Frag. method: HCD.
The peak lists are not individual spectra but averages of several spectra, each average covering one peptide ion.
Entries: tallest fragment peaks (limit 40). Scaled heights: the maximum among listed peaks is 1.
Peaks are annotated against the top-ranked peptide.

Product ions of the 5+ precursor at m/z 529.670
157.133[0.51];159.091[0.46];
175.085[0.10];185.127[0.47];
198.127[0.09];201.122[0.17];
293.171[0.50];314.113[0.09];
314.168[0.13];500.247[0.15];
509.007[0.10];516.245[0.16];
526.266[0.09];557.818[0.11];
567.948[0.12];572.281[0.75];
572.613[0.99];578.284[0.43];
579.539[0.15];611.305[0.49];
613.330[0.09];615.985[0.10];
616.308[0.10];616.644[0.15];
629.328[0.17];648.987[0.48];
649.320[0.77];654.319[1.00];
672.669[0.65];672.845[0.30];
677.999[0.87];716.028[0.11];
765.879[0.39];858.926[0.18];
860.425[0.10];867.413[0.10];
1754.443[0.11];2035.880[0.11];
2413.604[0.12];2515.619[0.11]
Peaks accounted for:
m/z 557.818: y9++
m/z 672.845: y11++
m/z 765.879: y12++
m/z 858.926: y13++
m/z 648.987: y15+++
m/z 672.669: y16+++
m/z 185.127: b2
m/z 314.168: b3
m/z 516.245: b4
m/z 629.328: b5
m/z 611.305: b5-H2O
m/z 157.133: a2
m/z 526.266: parent-NH3^5
m/z 159.091: imm. W
m/z 649.320: y15+++ isotope
Candidate sequences:
1) ALEW[Oxidation]LADIWWDDKKHYNPSLK, 90%
Mods: oxidation on W4 | Elemental formula: C125H178N30O34 | Share of listed intensity explained: 44%